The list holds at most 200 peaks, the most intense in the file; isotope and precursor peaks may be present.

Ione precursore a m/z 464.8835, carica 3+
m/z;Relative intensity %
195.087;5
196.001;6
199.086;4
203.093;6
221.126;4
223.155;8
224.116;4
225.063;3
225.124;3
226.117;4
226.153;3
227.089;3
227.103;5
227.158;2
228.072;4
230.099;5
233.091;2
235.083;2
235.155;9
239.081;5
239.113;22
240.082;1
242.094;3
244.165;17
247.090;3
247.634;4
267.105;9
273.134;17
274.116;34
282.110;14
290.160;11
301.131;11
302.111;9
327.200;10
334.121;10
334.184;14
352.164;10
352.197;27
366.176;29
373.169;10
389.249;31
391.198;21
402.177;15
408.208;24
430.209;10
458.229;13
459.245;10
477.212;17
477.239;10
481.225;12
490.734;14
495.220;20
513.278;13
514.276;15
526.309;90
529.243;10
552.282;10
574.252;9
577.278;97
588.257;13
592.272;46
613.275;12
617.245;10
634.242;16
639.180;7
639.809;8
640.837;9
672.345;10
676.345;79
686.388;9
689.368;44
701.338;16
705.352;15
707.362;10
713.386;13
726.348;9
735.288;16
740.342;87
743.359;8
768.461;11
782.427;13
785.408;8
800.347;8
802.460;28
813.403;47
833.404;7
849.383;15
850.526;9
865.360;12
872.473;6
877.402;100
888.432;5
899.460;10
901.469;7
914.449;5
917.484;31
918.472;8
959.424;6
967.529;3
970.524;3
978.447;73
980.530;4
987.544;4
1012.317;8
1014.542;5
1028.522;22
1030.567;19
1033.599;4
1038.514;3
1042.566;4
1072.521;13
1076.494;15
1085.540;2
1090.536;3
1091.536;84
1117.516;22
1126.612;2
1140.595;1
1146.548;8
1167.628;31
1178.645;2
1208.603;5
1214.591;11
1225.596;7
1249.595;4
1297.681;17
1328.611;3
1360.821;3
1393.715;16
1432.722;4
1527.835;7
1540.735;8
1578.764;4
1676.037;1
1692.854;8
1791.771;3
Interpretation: DWLTHYWM[Oxidation]PK
Posterior probability: 99%
Modifications: oxidation on M8
Chemical formula: C67H89N15O16S
Matched intensity: 38%
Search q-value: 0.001
Source protein: Asparagine synthetase [glutamine-hydrolyzing] (Asns, Q61024)
Location: 531-540
Neutral mass: 1391.629 Da
Peptide ends: one end was not made by the enzyme
Marked peaks: 226.153 y2-H2O | 244.165 y2 | 274.116 a2 | 302.111 b2 | 327.200 y3-CH4SO | 334.184 int(LTH-H2O) | 352.197 int(LTH) | 391.198 y3 | 402.177 int(THY) | 513.278 y4-CH4SO | 577.278 y4 | 588.257 int(THYW) | 634.242 int(HYWM[Oxidation]) | 676.345 y5-CH4SO | 740.342 y5 | 813.403 y6-CH4SO | 877.402 y6 | 914.449 y7-CH4SO | 978.447 y7 | 1091.536 y8

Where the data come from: Sampled organism(s): Mus musculus. Proximity-biotinylated lysates (1 mg) digested with LysC/trypsin; biotinylated peptides enriched with anti-biotin antibody beads; C18 Stage tips; nanoElute C18 90 min gradient; timsTOF Pro positive mode PASEF. Recorded for this sample: treatment: proximity-dependent biotinylation of Lima1 interactors; extract: anti-biotin antibody enrichment of biotinylated peptides. Enzymatic digestion was performed using trypsin. The instrument used was timsTOF Pro. Fragment m/z values are singly charged equivalents where a charge could be assigned, and as recorded otherwise.